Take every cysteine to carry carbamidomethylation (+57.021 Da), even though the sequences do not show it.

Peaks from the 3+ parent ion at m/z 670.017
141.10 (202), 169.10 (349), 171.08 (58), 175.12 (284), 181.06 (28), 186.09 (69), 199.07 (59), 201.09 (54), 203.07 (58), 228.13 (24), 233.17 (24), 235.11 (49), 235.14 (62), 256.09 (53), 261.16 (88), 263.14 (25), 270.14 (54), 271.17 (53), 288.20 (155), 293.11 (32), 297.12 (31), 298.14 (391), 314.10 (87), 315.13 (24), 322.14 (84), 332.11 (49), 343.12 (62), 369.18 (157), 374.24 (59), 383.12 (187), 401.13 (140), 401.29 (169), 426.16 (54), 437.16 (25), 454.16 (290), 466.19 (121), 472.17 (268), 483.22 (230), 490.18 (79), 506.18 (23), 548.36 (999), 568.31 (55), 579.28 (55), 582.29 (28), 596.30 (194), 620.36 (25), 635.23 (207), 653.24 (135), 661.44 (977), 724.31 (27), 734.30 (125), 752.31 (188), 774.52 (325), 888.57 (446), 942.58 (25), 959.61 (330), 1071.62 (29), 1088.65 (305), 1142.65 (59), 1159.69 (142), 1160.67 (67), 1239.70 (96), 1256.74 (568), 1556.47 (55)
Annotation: y1 +R 175.12, y2 +I 288.20, y3 +L 401.29, y4 +F 548.36, y5 +I 661.44, y6 +L 774.52, y7 +N 888.57, y8 +A 959.61, y9 +E 1088.65, y10 +A 1159.69, y11 +P 1256.74, b3 +ESD 332.11, b5 +SA 490.18, b6 +Y 653.24, b7 +V 752.31, y2-17 271.17, y8-17 942.58, y9-17 1071.62, y10-17 1142.65, y11-17 1239.70, y11-17^2+ 620.36, b2-18 199.07, b3-18 314.10, b4-18 401.13, b5-18 472.17, b6-18 635.23, b7-18 734.30, int. PA-28 141.10, int. PA 169.10, int. AN 186.09, int. AE 201.09, int. SD 203.07, int. NL 228.13, int. IF-28 233.17, int. AY 235.11, int. YV-28 235.14, int. IF 261.16, int. YV 263.14, int. EAN-18 297.12, int. PAE 298.14, int. EAN 315.13, int. SAY 322.14, int. PAEA 369.18, int. LIF 374.24, int. DSAY 437.16, int. PAEAN 483.22, int. PAEANL 596.30
Plausible peptides:
1. ESDSAYVPAEANLIFLIR, probability 0.99
PTMs: none | Chemical formula: C91H142N22O29 | Calculated mass: 2007.0313 Da | Matched intensity: 87% | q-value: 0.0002 | Observed mass: 2007.029 Da | Residues the ladder does not order: E1-D3, S4-A5

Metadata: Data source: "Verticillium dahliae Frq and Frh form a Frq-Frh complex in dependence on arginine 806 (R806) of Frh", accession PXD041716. Source organism: Verticillium dahliae JR2. Conditions of this sample: strain: JR2; material: mycelium; medium: simulated xylem medium; time: 2 days; extract: GFP pull-down eluate. Digestion was done with trypsin. These spectra were measured on Q Exactive HF. Charge deconvolution was applied to those fragments whose charge was readable.